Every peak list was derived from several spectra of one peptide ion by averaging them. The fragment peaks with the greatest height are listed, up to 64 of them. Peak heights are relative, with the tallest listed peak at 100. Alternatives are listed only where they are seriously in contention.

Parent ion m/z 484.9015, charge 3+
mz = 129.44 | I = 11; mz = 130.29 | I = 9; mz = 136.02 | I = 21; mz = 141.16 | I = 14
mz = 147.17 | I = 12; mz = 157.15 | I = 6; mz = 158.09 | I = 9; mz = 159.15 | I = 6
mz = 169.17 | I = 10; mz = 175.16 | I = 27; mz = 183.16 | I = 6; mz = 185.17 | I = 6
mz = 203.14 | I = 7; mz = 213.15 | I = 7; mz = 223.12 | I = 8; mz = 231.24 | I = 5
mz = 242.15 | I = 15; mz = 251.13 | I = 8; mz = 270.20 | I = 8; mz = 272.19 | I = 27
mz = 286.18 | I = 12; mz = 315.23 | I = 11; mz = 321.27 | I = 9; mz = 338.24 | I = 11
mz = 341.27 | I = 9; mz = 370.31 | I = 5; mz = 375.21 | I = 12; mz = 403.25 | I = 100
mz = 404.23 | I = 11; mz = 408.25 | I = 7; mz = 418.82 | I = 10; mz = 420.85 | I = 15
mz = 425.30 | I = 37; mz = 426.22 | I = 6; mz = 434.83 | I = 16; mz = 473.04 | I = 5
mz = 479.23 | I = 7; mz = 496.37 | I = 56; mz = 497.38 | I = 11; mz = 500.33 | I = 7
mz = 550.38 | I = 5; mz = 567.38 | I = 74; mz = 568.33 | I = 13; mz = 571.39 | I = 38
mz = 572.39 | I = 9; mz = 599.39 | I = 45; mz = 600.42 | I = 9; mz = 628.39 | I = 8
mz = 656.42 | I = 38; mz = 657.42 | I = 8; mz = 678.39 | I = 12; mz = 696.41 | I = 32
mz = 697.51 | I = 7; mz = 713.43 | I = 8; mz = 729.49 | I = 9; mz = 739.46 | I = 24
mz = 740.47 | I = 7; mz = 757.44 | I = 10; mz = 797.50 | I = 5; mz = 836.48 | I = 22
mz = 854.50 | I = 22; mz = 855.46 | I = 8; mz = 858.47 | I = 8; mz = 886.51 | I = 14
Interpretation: RDMPVGTEAASYR
Chance of being right: 99%
Modifications: none
Monoisotopic mass: 1451.6827 Da
Intensity explained: 76%
Bond coverage: 11 of 12
Identified fragments:
mz = 129.44 | I = 11 | ion = ?; mz = 130.29 | I = 9 | ion = ?; mz = 136.02 | I = 21 | ion = imm. Y; mz = 141.16 | I = 14 | ion = ?
mz = 147.17 | I = 12 | ion = ?; mz = 157.15 | I = 6 | ion = y1-H2O; mz = 158.09 | I = 9 | ion = ?; mz = 159.15 | I = 6 | ion = ?
mz = 169.17 | I = 10 | ion = ?; mz = 175.16 | I = 27 | ion = y1; mz = 183.16 | I = 6 | ion = ?; mz = 185.17 | I = 6 | ion = ?
mz = 203.14 | I = 7 | ion = ?; mz = 213.15 | I = 7 | ion = y3^2+; mz = 223.12 | I = 8 | ion = ?; mz = 231.24 | I = 5 | ion = ?
mz = 242.15 | I = 15 | ion = ?; mz = 251.13 | I = 8 | ion = ?; mz = 270.20 | I = 8 | ion = ?; mz = 272.19 | I = 27 | ion = b2
mz = 286.18 | I = 12 | ion = ?; mz = 315.23 | I = 11 | ion = ?; mz = 321.27 | I = 9 | ion = y2-NH3; mz = 338.24 | I = 11 | ion = y2
mz = 341.27 | I = 9 | ion = ?; mz = 370.31 | I = 5 | ion = b7-H2O^2+; mz = 375.21 | I = 12 | ion = a3; mz = 403.25 | I = 100 | ion = b3
mz = 404.23 | I = 11 | ion = b3 isotope; mz = 408.25 | I = 7 | ion = y3-NH3; mz = 418.82 | I = 10 | ion = y8-H2O^2+; mz = 420.85 | I = 15 | ion = ?
mz = 425.30 | I = 37 | ion = y3; mz = 426.22 | I = 6 | ion = y3 isotope; mz = 434.83 | I = 16 | ion = b8-H2O^2+; mz = 473.04 | I = 5 | ion = ?
mz = 479.23 | I = 7 | ion = ?; mz = 496.37 | I = 56 | ion = y4; mz = 497.38 | I = 11 | ion = y4 isotope; mz = 500.33 | I = 7 | ion = b4
mz = 550.38 | I = 5 | ion = y5-NH3; mz = 567.38 | I = 74 | ion = y5; mz = 568.33 | I = 13 | ion = y5 isotope; mz = 571.39 | I = 38 | ion = a5
mz = 572.39 | I = 9 | ion = ?; mz = 599.39 | I = 45 | ion = b5; mz = 600.42 | I = 9 | ion = b5 isotope; mz = 628.39 | I = 8 | ion = ?
mz = 656.42 | I = 38 | ion = b6; mz = 657.42 | I = 8 | ion = b6 isotope; mz = 678.39 | I = 12 | ion = y6-H2O; mz = 696.41 | I = 32 | ion = y6
mz = 697.51 | I = 7 | ion = y6 isotope; mz = 713.43 | I = 8 | ion = ?; mz = 729.49 | I = 9 | ion = ?; mz = 739.46 | I = 24 | ion = b7-H2O
mz = 740.47 | I = 7 | ion = ?; mz = 757.44 | I = 10 | ion = b7; mz = 797.50 | I = 5 | ion = y7; mz = 836.48 | I = 22 | ion = y8-H2O
mz = 854.50 | I = 22 | ion = y8; mz = 855.46 | I = 8 | ion = y8 isotope; mz = 858.47 | I = 8 | ion = ?; mz = 886.51 | I = 14 | ion = b8

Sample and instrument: The sample was sourced from Zea mays. Fragment ions were generated by HCD. MS2 resolution: low (0.5 m/z tolerance).